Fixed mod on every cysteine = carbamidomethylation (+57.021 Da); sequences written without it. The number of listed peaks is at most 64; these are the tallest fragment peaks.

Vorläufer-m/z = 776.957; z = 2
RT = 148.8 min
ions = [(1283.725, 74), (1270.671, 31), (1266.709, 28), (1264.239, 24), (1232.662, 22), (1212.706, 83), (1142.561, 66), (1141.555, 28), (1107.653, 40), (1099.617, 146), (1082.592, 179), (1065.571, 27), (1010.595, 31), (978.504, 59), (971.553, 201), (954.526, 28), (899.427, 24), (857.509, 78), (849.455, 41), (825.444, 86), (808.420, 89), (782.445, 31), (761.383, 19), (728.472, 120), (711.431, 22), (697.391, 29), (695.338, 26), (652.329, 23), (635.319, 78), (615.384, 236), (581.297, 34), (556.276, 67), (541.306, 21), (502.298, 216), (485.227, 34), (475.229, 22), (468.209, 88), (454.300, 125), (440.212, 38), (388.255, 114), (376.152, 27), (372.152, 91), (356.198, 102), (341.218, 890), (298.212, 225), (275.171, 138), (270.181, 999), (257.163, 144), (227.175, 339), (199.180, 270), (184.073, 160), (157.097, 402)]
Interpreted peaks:
275.171 → y2
388.255 → y3
502.298 → y4
615.384 → y5
728.472 → y6
857.509 → y7
971.553 → y8
1099.617 → y9
1212.706 → y10
1283.725 → y11
157.097 → b1
270.181 → b2
341.218 → b3
454.300 → b4
825.444 → b7
257.163 → y2-H2O
954.526 → y8-NH3
1082.592 → y9-NH3
541.306 → y9-H2O++
1266.709 → y11-NH3
808.420 → b7-NH3
199.180 → internal-IL-CO
227.175 → internal-IL
298.212 → internal-IAI
372.152 → internal-QNE
Top hit: (carb)-IIAIQNEILNLQK
Probability: 90%
Also possible: n/a
Modified residues: carbamylation on the N-terminus; Monoisotopic mass: 1551.8984 Da; Source protein: Leucine-rich repeat-containing protein DDB_G0290503 isoform X1 (LOC106569441, A0ABM3CUI0); Stretches of unproven order: Q12-K13

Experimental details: This one is from Salmo salar. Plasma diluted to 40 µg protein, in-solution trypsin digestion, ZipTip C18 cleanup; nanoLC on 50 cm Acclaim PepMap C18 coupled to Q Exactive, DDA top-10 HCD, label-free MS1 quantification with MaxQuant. Recorded for this sample: material: blood plasma. enzyme=trypsin. Spectra were acquired on Q Exactive.